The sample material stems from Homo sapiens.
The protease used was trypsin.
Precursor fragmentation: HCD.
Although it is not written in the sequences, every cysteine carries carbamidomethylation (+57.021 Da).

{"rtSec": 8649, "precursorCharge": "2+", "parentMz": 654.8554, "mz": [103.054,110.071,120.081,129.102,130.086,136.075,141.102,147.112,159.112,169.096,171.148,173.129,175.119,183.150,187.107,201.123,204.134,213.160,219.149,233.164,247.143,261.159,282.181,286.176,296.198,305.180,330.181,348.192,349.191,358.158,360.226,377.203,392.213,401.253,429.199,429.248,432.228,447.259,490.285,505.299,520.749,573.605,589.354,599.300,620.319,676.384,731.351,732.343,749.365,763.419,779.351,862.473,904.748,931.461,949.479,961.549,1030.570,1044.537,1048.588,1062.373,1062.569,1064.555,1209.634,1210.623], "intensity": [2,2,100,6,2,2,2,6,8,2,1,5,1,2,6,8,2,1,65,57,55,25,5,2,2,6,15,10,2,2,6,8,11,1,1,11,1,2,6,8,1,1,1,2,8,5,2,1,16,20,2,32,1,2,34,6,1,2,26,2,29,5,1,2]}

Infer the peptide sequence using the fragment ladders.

Precursor neutral mass is 1307.696 Da (m/z 654.8554, charge state 2+).

The y ladder begins at 19.018 (water plus a proton) and is read from the C-terminus:
y1 147.112: +128.094 = K
y2 204.134: +57.022 = G
y3 305.180: +101.046 = T
y4 392.213: +87.033 = S
y5 505.299: +113.086 = L/I
y6 620.319: +115.020 = D
y7 749.365: +129.046 = E
y9 949.479: +200.114 = a mass that would fit L/I + S, or T + V
y10 1062.569: +113.090 = L/I
y11 1209.634: +147.065 = F
The whole peptide (MH+) lies 99.07 above the last y ion, matching V

b series, N-terminal residue first, counted from a proton (1.007):
b2 247.143: +246.136 = a mass that would fit F + V
b3 360.226: +113.083 = L/I
b4 447.259: +87.033 = S

From b 447.259, y 749.365 and the neutral mass: 113.09 = L/I

The matching peptide is VFLSLEDLSTGK; 1307.697 Da is its calculated mass. Caveat: nothing in these steps tells L from I.

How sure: 0.99
Peak identities:
147.11  y1
204.13  y2
305.18  y3
392.21  y4
505.30  y5
620.32  y6
749.37  y7
949.48  y9
1062.57  y10
1209.63  y11
247.14  b2
360.23  b3
447.26  b4
129.10  y1-H2O
130.09  y1-NH3
187.11  y2-NH3
731.35  y7-H2O
732.34  y7-NH3
931.46  y9-H2O
429.25  b4-H2O
219.15  a2
173.13  internal LS-CO
201.12  internal LS
358.16  internal LED
120.08  Imm-F
Likely also present: FLSVVSSVLTEK (2+, m/z 654.87): b2 261.16, b3 348.19, y3 377.20, y4 490.29, y5 589.35, y6 676.38, y7 763.42, y9 961.55, y10 1048.59